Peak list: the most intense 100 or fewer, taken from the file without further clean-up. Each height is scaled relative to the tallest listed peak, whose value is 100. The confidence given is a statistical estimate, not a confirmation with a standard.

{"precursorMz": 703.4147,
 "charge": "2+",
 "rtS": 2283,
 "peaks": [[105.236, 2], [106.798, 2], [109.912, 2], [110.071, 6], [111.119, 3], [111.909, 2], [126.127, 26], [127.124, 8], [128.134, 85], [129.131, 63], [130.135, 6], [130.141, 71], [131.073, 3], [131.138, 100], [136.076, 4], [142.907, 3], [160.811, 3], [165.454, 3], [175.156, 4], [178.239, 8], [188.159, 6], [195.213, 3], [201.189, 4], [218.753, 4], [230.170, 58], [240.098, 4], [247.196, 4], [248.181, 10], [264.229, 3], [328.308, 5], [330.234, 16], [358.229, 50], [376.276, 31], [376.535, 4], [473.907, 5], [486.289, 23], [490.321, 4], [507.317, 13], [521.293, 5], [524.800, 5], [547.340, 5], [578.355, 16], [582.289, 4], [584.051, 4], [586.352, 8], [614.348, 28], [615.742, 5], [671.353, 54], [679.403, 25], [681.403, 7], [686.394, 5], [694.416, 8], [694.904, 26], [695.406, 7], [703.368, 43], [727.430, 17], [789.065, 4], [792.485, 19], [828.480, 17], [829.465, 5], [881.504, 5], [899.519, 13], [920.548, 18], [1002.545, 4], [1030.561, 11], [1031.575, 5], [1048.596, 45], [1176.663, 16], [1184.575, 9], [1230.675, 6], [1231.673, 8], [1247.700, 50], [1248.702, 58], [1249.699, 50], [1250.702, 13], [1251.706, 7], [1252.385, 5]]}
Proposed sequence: (+229.16)-QQQLTAMK(+229.16) (prob. 99%)
Elemental formula: C55[13C]8H110N14[15N]2O17S; Calculated monoisotopic mass: 1404.8165 Da; Mass error: -1.2 ppm; Matched intensity: 63%; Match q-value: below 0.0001
Annotated peaks:
- 376.276: y1
- 507.317: y2
- 578.355: y3
- 679.403: y4
- 792.485: y5
- 920.548: y6
- 1048.596: y7
- 524.800: y7^2
- 358.229: b1
- 486.289: b2
- 614.348: b3
- 727.430: b4
- 828.480: b5
- 899.519: b6
- 1030.561: b7
- 881.504: b6-18
- 330.234: a1
- 586.352: a3
- 694.416: precursor-18^2
- 694.904: precursor-17^2
- 230.170: tag ion
- 126.127: reporter
- 127.124: reporter
- 128.134: reporter
- 129.131: reporter
- 130.135: reporter
- 130.141: reporter
- 131.138: reporter
- 695.406: precursor-17^2+i

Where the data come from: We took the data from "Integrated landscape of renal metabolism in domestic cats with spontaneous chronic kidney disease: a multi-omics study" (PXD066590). The material is from Felis catus. Sample details: material: kidney cortex. The protease used was trypsin. The data come from Orbitrap Fusion Lumos.